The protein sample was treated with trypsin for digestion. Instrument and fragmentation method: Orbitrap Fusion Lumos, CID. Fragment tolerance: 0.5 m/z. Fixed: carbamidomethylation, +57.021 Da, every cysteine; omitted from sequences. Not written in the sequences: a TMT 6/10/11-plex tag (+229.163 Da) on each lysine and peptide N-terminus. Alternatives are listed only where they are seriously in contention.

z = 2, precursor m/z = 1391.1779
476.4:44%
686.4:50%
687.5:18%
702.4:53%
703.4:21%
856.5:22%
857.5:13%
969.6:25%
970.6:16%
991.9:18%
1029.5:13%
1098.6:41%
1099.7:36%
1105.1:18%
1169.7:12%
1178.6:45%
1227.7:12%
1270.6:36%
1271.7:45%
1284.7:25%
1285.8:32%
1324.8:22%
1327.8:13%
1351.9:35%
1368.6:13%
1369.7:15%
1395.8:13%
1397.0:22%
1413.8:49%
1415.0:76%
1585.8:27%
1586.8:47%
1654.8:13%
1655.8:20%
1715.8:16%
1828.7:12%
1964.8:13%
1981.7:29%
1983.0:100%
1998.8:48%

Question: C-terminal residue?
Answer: Arginine, symbol R.

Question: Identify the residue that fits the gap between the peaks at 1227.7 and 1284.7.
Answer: That is a gap of 57.0, so it matches glycine (G) (residue mass 57.0).

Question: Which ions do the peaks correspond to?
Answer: 686.4 y6; 856.5 y8 +GL; 969.6 y9 +L; 1098.6 y10 +E; 1227.7 y11 +E; 1284.7 y12 +G; 1413.8 y13 +E; 1585.8 y15 +GD; 1983.0 y18 +TES(ph); 702.4 b4; 1029.5 b7 +PTE; 1368.6 b10 +S(ph)GD; 1395.8 y13-H2O; 1654.8 y16-H3PO4; 1178.6 b8-H2O; 1270.6 b10-H3PO4; 1964.8 b16-H2O; 1655.8 a13; 476.4 y4 or b2; 991.9 y18 2+ or y19-H3PO4 2+; 687.5 y6 13C; 703.4 b4 13C; 857.5 y8 13C; 970.6 y9 13C; 1099.7 y10 13C

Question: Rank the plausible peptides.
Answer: VFPEPTES(ph)GDEGEELGLPLLSTR (85%); else VFPEPT(ph)ESGDEGEELGLPLLSTR (10%)
The site of the modification is ambiguous.

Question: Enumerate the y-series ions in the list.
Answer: y6, y8, y9, y10, y11, y12, y13, y15 and y18.

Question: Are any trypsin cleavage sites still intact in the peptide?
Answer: None.

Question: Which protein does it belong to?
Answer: Telomerase Cajal body protein 1 (WRAP53, Q9BUR4), residues 484 to 506.

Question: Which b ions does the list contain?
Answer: b4, b7 and b10.